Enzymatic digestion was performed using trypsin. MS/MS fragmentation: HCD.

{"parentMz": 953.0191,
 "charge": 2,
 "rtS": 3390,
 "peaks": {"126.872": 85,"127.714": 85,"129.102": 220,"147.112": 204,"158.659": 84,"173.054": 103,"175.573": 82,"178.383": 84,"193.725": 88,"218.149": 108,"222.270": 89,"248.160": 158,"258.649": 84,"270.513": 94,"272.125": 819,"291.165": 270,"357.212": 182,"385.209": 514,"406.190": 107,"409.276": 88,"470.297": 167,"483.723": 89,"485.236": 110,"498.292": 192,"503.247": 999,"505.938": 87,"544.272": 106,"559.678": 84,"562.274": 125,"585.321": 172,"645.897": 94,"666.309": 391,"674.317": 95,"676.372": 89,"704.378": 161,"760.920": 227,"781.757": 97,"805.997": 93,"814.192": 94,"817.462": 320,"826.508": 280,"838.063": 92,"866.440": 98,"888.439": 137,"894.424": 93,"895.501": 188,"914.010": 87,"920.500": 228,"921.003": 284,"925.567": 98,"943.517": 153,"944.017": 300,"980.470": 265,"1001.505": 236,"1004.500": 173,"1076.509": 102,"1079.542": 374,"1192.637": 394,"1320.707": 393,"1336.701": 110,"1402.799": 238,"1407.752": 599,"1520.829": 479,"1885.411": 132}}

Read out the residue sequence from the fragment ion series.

Precursor: m/z 953.0191; charge: 2+; neutral mass: 1904.024 Da.

y-ion ladder, read starting at the C-terminus, from H2O plus a proton (19.018):
y1 147.112: +128.094 = K
y3 291.165: +144.053 = possibly G + S
y4 406.190: +115.025 = D
y5 503.247: +97.057 = P
y6 666.309: +163.062 = Y
y8 866.440: +200.131 = possibly L/I + S, or T + V
y9 980.470: +114.030 = N
y10 1079.542: +99.072 = V
y11 1192.637: +113.095 = L/I
y13 1407.752: +215.115 = possibly K + S
y14 1520.829: +113.077 = L/I
Taking the last y ion from MH+ leaves 384.20 = an open gap

b ions read from the N-terminal end; the starting point is a proton (1.007):
b2 173.054: +172.047 = possibly D + G
b3 272.125: +99.071 = V
b4 385.209: +113.084 = L/I
b5 498.292: +113.083 = L/I
b6 585.321: +87.029 = S
b8 826.508: +241.187 = possibly K + L/I
b9 925.567: +99.059 = V
b? 1402.799: +477.232 = an open gap

b 585.321 plus y 1192.637 differs from the neutral mass plus two protons by 128.08 = K

Putting the steps together: [gap 172.047]VLLSKLVN[gap 200.131]YPD[gap 144.053]K. This is not a full sequence. Leu and Ile weigh the same, so both are written L.

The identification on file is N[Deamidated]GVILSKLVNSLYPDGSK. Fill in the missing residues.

172.047 Da is N[Deamidated]G, whose residues add up to 172.048.
200.131 Da is SL, whose residues add up to 200.116.
144.053 Da is GS, whose residues add up to 144.053.
Whole peptide: calculated 1904.025 Da, measured 1904.024.

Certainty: 99%
Fragment annotation: 129.102 = y1-H2O, 147.112 = y1, 173.054 = b2, 272.125 = b3, 291.165 = y3, 357.212 = a4, 385.209 = b4, 406.190 = y4, 470.297 = a5, 485.236 = y5-H2O, 498.292 = b5, 503.247 = y5, 585.321 = b6, 666.309 = y6, 704.378 = y13^2, 760.920 = y14^2, 817.462 = y15^2, 826.508 = b8, 866.440 = y8, 895.501 = y17^2, 925.567 = b9, 944.017 = precursor-H2O^2, 980.470 = y9, 1079.542 = y10, 1192.637 = y11, 1320.707 = y12, 1402.799 = b13, 1407.752 = y13, 1520.829 = y14